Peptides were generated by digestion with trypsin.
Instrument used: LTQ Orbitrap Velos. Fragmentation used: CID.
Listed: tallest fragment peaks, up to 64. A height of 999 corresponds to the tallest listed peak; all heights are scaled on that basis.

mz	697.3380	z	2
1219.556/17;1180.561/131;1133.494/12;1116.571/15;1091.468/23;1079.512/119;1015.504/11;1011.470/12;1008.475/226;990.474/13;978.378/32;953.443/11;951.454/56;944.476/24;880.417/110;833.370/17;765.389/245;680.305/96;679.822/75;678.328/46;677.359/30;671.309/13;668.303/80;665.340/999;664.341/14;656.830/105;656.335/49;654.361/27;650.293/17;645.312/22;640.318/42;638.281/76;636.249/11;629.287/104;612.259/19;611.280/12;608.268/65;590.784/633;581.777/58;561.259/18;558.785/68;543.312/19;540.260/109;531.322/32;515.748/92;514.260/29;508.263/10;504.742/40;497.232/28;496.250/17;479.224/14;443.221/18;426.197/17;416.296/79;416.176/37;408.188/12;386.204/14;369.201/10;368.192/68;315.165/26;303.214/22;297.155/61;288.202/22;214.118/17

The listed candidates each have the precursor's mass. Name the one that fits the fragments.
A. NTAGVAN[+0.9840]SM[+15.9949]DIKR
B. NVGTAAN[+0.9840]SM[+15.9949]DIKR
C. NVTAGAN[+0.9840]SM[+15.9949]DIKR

C = NVTAGAN[+0.9840]SM[+15.9949]DIKR.

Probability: 99%
Identified fragments:
- 665.340: precursor-CH4SO++
- 590.784: y11++
- 765.389: y6
- 1008.475: y9
- 1180.561: y11
- 1079.512: y10
- 880.417: y7
- 540.260: y10++
- 629.287: b7
- 416.296: y3
- 558.785: y11-CH4SO++
- 368.192: b4-H2O
- 297.155: b3-H2O
- 581.777: y11-H2O++
- 951.454: y8
- 640.318: y12++
- 504.742: y9++
- 531.322: y4
- 978.378: b10
- 514.260: b6
- 497.232: b6-NH3
- 315.165: b3
- 944.476: y9-CH4SO
- 1091.468: b11
- 303.214: y2
- 612.259: b7-NH3
- 443.221: b5
- 1219.556: b12
- 214.118: b2
- 496.250: b6-H2O
- 426.197: b5-NH3
- 386.204: b4
- 990.474: y9-H2O
- 611.280: b7-H2O
- 508.263: y10-CH4SO++